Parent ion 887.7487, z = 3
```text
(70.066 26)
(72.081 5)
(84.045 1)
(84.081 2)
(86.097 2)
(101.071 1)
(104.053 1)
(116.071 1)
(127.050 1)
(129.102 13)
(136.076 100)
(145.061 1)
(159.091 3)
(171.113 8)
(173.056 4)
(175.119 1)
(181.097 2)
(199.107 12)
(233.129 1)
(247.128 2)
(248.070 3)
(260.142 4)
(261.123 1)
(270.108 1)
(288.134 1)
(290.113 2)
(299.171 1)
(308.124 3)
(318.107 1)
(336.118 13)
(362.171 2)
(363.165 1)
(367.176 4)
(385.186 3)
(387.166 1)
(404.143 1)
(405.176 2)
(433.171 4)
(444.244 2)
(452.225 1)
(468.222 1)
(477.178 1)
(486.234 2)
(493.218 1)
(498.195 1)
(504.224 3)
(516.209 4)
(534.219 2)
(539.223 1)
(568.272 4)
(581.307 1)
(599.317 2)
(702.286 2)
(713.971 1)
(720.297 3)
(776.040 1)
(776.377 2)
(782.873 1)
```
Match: GDYPTWTLYAQVMKPEEAENYR - 0.90
Modifications: none
Theoretical neutral mass: 2660.2217 Da
Precursor error: +1.0 ppm
Explained intensity: 87%
Cleavages seen: 10 of 21
From protein: Catalase (CNAG_05256, J9VJW0)
Residues: 256-277
Species: Cryptococcus neoformans
Observed mass: 2660.224 Da
Residues the ladder does not order: G1-D2, T7-Y9, A10-M13, P15-E19, N20-Y21
Identified fragments:
immonium Y: 136.076
immonium P: 70.066
b3: 336.118
internal PT: 199.107
internal PT-CO: 171.113
immonium V: 72.081
internal MK: 260.142
b2: 173.056
y9++: 568.272
b4: 433.171
b5-H2O: 516.209
internal PTW-H2O: 367.176
immonium W: 159.091
b6: 720.297
a3: 308.124
internal PTW: 385.186
y8++: 504.224
immonium L/I: 86.097
internal PT-H2O: 181.097
b6-H2O: 702.286
b5: 534.219
internal PTWT: 486.234
internal PTWTL: 599.317
y19+++ iso1: 776.377
a4: 405.176
immonium K-NH3: 84.081
internal YPT: 362.171
b3-H2O: 318.107
immonium M: 104.053
y1: 175.119
y19+++: 776.040
internal YP-CO: 233.129
internal AQV: 299.171
y3: 452.225
immonium Q: 101.071
internal YP: 261.123
y13++: 782.873
a2: 145.061
immonium E-H2O: 84.045
internal TW: 288.134
internal YAQ: 363.165

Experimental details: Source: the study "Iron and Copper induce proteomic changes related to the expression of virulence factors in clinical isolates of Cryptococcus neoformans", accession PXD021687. The biological material was derived from Cryptococcus neoformans VNI. The study asks how combined iron and copper exposure changes the cytoplasmic proteome of two clinical isolates of Cryptococcus neoformans var. grubii VNI with high and low pathogenicity. Each isolate was grown in minimal medium with or without 50 µM iron plus 500 µM copper, in four biological replicates, and the conditions were compared by label-free quantitative proteomics. Experimental condition: strain: clinical isolate 2807 (VNI); material: cytoplasmic protein extract of yeast cells; medium: minimal medium. Protease for the digest: trypsin. The instrument used was Q Exactive HF.